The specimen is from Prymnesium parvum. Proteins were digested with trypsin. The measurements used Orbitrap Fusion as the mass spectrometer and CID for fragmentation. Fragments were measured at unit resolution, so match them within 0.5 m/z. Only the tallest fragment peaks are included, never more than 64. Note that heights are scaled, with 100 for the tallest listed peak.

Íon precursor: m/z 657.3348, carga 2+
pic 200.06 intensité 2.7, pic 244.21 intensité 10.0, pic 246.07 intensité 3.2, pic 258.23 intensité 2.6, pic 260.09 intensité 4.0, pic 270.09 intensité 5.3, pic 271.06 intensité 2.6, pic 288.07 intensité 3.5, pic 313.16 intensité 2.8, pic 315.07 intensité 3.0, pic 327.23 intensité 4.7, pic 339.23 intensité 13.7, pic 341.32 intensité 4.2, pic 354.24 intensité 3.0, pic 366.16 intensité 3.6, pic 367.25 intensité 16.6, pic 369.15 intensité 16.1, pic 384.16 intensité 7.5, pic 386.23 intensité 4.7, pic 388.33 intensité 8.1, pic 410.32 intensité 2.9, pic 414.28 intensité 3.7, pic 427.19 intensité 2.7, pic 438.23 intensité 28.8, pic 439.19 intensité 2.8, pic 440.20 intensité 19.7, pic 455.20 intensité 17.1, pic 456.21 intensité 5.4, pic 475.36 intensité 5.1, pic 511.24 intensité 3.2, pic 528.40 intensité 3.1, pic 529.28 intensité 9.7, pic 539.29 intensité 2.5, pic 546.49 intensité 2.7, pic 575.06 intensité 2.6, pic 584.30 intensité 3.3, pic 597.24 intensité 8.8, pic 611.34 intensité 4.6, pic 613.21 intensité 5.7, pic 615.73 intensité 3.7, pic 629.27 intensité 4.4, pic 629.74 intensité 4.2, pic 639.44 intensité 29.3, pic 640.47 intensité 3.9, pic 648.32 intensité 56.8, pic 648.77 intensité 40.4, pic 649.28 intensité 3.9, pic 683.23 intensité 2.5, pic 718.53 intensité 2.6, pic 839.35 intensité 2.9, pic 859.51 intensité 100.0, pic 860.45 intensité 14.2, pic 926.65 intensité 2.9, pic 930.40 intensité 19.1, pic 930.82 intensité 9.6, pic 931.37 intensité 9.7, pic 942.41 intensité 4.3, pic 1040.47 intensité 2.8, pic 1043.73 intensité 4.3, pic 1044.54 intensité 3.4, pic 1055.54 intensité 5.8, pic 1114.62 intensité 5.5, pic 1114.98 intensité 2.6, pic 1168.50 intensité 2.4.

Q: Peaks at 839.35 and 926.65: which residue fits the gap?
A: Gap: 87.30 | Match: serine (S) | Residue mass: 87.03

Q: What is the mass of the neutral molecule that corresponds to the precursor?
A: The expression (m/z − 1.00728) × 2 evaluates to 1312.655 Da.

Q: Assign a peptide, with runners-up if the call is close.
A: QAALAPESASPSGK
Assignment confidence: 99%

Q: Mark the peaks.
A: 200.06 b(2) | 366.16 b(4)-H2O | 367.25 b(4)-NH3 | 384.16 b(4) | 388.33 y(4) | 438.23 b(5)-NH3 | 439.19 b(5)-NH3 iso1 | 455.20 b(5) | 456.21 b(5) iso1 | 475.36 y(5) | 528.40 y(6)-H2O | 529.28 y(6)-NH3 | 546.49 y(6) | 648.32 precursor-H2O^2+ | 839.35 b(9) | 859.51 y(9) | 860.45 y(9) iso1 | 926.65 b(10) | 930.40 y(10) | 1043.73 y(11) | 1044.54 y(11) iso1 | 1114.62 y(12)

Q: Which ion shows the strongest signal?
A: m/z 859.51 is assigned as y(9), that is, the last 9 residues (PESASPSGK), charge 1+.

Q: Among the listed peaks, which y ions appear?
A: y4, y5, y6, y9, y10, y11 and y12.